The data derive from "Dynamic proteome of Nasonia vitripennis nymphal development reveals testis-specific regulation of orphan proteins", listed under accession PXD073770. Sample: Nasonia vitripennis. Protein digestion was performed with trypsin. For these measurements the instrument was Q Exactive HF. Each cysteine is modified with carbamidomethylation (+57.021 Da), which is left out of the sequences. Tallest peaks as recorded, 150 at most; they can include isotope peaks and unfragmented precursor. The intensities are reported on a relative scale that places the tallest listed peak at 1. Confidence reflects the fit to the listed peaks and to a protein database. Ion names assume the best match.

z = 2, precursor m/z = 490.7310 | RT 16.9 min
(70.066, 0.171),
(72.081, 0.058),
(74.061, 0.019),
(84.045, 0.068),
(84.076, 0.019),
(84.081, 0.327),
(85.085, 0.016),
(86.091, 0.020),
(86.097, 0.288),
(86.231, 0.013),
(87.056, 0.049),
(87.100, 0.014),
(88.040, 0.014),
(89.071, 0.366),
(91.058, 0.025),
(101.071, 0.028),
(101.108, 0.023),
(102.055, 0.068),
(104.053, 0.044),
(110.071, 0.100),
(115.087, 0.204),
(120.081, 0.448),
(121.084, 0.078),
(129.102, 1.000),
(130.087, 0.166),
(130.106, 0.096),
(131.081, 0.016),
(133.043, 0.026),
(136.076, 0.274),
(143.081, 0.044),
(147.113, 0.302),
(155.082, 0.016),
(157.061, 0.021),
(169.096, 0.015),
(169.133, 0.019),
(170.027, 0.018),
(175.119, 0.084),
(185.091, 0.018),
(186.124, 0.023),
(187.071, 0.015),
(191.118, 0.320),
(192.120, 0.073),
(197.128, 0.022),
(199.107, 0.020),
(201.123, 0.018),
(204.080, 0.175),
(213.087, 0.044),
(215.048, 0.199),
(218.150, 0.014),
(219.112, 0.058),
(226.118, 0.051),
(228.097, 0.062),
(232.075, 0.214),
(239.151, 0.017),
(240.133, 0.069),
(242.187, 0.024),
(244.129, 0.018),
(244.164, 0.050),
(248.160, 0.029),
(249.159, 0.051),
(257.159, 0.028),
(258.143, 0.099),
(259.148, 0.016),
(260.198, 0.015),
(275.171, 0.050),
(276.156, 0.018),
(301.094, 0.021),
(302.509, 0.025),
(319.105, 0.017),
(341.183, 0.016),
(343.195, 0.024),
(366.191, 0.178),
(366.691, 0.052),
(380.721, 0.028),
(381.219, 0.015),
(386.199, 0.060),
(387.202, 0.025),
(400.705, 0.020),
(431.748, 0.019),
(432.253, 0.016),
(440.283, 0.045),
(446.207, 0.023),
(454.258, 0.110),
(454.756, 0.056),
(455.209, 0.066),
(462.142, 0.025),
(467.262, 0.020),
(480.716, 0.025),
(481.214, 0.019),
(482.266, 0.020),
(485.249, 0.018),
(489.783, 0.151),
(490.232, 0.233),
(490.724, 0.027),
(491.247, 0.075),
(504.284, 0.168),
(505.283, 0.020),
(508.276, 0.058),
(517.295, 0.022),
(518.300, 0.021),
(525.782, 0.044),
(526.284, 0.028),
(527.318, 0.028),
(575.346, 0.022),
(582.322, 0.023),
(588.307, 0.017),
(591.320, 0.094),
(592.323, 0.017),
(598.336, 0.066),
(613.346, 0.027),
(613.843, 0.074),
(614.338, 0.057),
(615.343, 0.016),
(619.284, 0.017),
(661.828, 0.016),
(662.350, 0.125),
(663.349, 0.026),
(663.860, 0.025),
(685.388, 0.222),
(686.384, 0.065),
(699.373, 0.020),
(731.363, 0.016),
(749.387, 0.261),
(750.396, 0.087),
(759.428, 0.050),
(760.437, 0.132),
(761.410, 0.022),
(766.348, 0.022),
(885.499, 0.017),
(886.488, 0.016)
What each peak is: 70.066 imm(P), 84.081 imm(K-17), 85.085 imm(K-17)+i, 86.097 imm(L/I), 87.100 imm(L/I)+i, 101.108 imm(K), 104.053 imm(M), 129.102 y1-18, 130.087 y1-17, 130.106 y1-18+i, 133.043 imm(C(cam)), 147.113 y1, 204.080 a2, 232.075 b2, 242.187 y2-18, 244.129 y4-17(2+), 260.198 y2, 301.094 b3-18, 319.105 b3, 366.191 y7-18(2+), 366.691 y7-18(2+)+i, 440.283 y4-64, 446.207 y8-18(2+), 455.209 y8(2+), 504.284 y4, 505.283 y4+i, 527.318 y5-64, 591.320 y5, 592.323 y5+i, 662.350 y6, 663.349 y6+i, 685.388 y7-64, 731.363 y7-18, 749.387 y7, 750.396 y7+i
Putative peptide: ACSASPM(ox)LK
Confidence: 0.99
Formula: C39H69N11O14S2
Theoretical neutral mass: 979.4467 Da
Intensity explained: 45%
Cleavages seen: 7 of 8
Stretches of unproven order: P6-M7